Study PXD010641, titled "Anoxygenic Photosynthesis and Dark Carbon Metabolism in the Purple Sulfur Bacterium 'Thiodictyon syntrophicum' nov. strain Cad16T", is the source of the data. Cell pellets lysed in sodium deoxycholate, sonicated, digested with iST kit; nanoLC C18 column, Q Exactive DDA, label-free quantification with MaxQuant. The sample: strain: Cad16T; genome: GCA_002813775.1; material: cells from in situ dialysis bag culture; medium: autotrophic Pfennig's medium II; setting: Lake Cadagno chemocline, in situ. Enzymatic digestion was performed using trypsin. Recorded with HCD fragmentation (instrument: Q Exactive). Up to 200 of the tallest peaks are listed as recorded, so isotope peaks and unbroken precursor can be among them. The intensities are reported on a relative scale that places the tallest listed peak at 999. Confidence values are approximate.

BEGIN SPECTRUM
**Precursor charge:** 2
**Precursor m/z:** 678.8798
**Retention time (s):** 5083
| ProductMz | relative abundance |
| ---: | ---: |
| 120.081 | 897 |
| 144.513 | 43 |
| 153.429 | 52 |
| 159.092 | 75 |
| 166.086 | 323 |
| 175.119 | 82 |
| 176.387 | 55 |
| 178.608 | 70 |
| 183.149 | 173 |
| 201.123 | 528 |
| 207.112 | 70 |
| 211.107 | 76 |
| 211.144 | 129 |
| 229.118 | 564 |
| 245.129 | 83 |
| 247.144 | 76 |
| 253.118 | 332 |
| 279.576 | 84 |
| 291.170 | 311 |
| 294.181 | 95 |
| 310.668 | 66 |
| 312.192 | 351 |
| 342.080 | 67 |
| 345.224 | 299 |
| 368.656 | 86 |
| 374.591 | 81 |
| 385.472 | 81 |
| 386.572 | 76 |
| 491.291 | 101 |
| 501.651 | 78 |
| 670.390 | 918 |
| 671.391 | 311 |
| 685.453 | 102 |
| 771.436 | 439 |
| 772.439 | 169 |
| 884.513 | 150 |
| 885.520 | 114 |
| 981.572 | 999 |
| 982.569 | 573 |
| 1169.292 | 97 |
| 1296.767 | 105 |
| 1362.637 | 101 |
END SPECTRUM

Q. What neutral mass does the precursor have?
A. The expression (m/z − 1.00728) × 2 evaluates to 1355.745 Da.

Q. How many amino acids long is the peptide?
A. The peptide has 12 residues.

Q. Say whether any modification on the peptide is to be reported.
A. No, none.

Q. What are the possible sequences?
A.
* EVFPLTPLDAVR: 99%

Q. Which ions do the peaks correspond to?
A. 120.081 [imm(F)], 175.119 [y1], 183.149 [int(PL-CO)], 201.123 [a2], 211.107 [b2-H2O], 211.144 [int(PL)], 229.118 [b2], 245.129 [int(FP)], 247.144 [int(VF)], 294.181 [int(PLT-H2O)], 312.192 [int(PLT)], 345.224 [y3], 491.291 [y9++], 670.390 [y6], 671.391 [y6 13C], 771.436 [y7], 772.439 [y7 13C], 884.513 [y8], 885.520 [y8 13C], 981.572 [y9], 982.569 [y9 13C]

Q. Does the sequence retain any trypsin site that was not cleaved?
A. Missed sites: 0.

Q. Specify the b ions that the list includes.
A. b2.